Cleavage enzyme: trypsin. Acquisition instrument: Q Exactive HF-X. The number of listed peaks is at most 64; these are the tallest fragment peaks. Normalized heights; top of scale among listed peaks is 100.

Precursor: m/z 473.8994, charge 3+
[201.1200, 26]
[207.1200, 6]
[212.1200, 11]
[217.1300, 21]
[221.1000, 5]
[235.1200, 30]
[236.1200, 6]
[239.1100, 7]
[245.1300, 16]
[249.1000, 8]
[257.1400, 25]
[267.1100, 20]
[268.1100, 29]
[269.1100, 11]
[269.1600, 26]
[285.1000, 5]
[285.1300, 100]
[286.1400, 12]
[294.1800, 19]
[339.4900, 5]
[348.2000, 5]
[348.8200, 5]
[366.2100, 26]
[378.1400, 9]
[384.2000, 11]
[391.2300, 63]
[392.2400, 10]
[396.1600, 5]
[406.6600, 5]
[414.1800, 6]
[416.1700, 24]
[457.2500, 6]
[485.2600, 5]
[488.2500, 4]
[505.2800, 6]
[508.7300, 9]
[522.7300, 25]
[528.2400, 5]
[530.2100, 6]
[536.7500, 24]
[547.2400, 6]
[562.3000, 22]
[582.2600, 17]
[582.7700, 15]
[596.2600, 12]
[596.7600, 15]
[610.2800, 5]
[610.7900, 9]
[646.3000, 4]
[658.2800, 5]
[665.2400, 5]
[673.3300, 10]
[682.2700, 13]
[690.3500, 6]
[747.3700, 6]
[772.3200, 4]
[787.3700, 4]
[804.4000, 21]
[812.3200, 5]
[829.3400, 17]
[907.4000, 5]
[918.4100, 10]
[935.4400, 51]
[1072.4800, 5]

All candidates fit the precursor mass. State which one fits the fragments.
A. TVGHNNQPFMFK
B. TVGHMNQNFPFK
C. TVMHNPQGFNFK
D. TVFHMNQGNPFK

D
In terms of matched b and y ions, the counts are 3 for A, 4 for B, 3 for C and 12 for D.

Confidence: very high, 99%
Peaks accounted for:
391.23	y3
935.44	y8
201.12	b2
536.75	y9++
416.17	int FHM
562.30	y5
804.40	y7
294.18	y2
384.20	int VFH
918.41	y8-NH3
673.33	y6-NH3
457.25	a4
505.28	y4
690.35	y6
610.28	y10++
528.24	y9-NH3++
485.26	b4
1072.48	y9
488.25	y4-NH3
787.37	y7-NH3